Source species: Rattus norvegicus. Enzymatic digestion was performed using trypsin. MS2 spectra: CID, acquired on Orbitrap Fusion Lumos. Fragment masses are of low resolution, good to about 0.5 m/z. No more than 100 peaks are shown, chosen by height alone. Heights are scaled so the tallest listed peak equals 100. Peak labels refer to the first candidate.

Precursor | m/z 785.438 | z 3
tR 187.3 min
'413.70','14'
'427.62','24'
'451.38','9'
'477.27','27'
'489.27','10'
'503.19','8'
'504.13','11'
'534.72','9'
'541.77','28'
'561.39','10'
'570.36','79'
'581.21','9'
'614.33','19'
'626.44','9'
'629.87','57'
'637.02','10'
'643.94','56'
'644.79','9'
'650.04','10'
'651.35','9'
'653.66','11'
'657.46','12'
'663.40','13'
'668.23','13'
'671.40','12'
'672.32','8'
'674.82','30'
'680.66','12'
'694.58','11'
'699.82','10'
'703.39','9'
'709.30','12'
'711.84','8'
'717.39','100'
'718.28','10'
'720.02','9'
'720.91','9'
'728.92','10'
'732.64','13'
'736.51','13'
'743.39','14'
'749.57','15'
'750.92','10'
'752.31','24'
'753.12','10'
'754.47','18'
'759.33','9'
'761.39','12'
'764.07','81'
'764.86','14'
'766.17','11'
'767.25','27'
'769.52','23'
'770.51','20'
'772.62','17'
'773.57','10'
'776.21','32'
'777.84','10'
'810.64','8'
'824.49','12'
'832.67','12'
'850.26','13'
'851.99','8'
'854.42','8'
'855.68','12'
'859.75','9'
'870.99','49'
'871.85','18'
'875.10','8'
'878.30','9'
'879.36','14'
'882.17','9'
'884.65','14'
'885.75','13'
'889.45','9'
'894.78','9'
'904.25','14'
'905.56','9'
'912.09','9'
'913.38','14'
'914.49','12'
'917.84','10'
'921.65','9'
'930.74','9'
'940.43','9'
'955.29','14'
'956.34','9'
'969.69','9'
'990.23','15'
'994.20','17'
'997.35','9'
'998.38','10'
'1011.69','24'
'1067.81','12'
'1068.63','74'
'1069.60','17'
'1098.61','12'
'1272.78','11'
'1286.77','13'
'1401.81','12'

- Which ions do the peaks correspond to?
  614.33	y5
1068.63	y7
1272.78	y9
1401.81	y10
750.92	y11^2+
717.39	b4
854.42	b5
570.36	b8^2+
1286.77	b9
643.94	b9^2+
870.99	b11^2+
955.29	b13^2+
1011.69	b14^2+
718.28	b4 isotope
1069.60	y7 isotope

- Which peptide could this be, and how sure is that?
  {"[+229.1629]-TIIC[+57.0215]HVEGFPK[+229.1629]PAIQW": 0.99}

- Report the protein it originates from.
  CD166 antigen (Alcam, O35112), residues 432 to 447.